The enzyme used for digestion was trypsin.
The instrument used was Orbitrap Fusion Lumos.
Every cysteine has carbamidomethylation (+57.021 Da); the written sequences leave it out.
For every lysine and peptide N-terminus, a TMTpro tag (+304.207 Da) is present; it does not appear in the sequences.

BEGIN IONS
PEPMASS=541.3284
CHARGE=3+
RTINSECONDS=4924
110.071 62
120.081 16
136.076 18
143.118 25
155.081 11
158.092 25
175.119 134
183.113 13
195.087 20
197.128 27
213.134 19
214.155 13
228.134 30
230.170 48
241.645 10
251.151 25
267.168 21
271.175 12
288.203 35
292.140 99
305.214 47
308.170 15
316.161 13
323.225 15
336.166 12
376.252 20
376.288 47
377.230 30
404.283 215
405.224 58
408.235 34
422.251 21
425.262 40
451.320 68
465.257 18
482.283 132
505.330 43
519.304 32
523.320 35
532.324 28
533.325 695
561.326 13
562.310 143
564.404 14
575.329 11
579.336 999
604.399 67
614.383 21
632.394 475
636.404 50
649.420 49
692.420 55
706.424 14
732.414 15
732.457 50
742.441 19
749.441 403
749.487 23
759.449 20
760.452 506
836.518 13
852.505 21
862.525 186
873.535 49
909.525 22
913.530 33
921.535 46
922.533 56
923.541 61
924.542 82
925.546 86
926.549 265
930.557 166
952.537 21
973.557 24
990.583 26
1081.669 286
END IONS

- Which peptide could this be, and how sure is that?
  VEVQIGIPGHLR
Chance of being right: 0.99

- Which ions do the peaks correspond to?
  - 110.071: imm H
- 155.081: int. PG
- 158.092: y1-NH3
- 175.119: y1
- 195.087: int. GH
- 213.134: y3^2
- 228.134: int. VQ
- 241.645: y4^2
- 251.151: int. HL
- 271.175: y2-NH3
- 288.203: y2
- 292.140: int. PGH
- 305.214: intact tag
- 308.170: int. GHL
- 376.288: a1
- 404.283: b1
- 405.224: int. IPGH
- 408.235: y3-NH3
- 425.262: y3
- 465.257: y4-NH3
- 482.283: y4
- 505.330: a2
- 533.325: b2
- 562.310: y5-NH3
- 579.336: y5
- 604.399: a3
- 614.383: b3-H2O
- 632.394: b3
- 692.420: y6
- 732.414: y7-NH3
- 732.457: a4
- 742.441: b4-H2O
- 749.441: y7
- 760.452: b4
- 862.525: y8
- 873.535: b5
- 913.530: b6-NH3
- 930.557: b6
- 973.557: y9-NH3
- 990.583: y9

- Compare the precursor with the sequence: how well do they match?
  Error in ppm: -0.2 (calculated m/z 541.3285).

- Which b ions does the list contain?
  b1, b2, b3, b4, b5 and b6.

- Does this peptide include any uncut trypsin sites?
  Count: 0.

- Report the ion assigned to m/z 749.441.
  m/z 749.441, ion y7, the last 7 residues (GIPGHLR), charge 1+.